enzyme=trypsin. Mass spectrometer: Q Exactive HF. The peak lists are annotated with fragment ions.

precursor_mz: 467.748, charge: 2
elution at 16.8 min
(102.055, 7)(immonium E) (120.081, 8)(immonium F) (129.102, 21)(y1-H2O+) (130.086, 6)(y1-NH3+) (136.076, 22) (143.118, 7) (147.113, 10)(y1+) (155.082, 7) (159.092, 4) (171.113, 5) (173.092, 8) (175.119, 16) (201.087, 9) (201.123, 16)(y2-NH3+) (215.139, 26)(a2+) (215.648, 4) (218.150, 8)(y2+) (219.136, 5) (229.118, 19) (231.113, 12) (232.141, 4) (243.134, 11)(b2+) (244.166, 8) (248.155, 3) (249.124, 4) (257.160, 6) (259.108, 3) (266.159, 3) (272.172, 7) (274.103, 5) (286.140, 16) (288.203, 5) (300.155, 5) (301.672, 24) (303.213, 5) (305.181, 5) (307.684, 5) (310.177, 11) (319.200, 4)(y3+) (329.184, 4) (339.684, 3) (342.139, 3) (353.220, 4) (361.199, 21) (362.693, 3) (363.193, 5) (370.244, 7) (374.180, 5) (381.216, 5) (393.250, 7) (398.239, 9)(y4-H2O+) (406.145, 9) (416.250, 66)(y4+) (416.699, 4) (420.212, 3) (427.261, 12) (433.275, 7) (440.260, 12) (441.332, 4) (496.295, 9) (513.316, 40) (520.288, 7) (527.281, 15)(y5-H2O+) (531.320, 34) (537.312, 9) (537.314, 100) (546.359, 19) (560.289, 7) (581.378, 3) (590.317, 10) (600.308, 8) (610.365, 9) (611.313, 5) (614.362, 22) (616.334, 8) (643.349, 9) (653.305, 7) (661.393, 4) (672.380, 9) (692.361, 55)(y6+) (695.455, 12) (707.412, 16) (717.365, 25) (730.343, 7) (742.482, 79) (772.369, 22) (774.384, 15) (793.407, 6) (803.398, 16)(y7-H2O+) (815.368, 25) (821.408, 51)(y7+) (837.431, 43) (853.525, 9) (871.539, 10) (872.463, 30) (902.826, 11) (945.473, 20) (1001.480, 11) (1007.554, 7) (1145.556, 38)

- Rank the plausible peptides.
  1. IEFEPTAK [0.99]